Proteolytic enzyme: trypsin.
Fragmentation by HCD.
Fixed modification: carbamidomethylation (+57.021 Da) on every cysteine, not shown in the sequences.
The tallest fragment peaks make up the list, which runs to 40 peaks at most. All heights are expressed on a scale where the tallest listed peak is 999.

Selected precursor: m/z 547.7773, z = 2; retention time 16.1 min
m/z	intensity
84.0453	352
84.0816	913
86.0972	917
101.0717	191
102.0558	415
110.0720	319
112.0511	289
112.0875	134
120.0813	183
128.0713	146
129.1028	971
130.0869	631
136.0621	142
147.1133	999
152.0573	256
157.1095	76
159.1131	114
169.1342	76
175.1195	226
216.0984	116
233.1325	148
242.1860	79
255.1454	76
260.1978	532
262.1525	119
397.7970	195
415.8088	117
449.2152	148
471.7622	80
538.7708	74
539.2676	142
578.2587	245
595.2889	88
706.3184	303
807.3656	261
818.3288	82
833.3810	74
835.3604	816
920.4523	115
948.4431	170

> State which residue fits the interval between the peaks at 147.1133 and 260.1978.
Between the peaks lies a gap of 113.0845, matching leucine or isoleucine (L/I), for which the residue mass is 113.0841.

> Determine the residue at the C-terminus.
Lysine (K)

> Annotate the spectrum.
147.1133 y1; 129.1028 y1-H2O; 86.0972 L/I immonium; 84.0816 K-NH3 immonium; 835.3604 b6; 130.0869 y1-NH3; 260.1978 y2; 102.0558 E immonium; 84.0453 E-H2O immonium; 706.3184 b5; 807.3656 a6; 578.2587 b4; 101.0717 Q immonium; 948.4431 b7; 449.2152 b3; 539.2676 precursor-NH3++; 112.0875 R-NH3 immonium; 920.4523 a7; 818.3288 b6-NH3; 242.1860 y2-H2O; 538.7708 precursor-H2O++

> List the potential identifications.
RYEEQELK (secure, 99%)

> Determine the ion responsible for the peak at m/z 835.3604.
That's b6 at m/z 835.3604, in other words the first 6 residues (RYEEQE), charge 1+.

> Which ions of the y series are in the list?
y1 and y2.

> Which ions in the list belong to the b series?
b3, b4, b5, b6 and b7.

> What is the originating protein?
Zinc finger CCCH domain-containing protein 13 (ZC3H13, Q5T200), residues 904 to 911.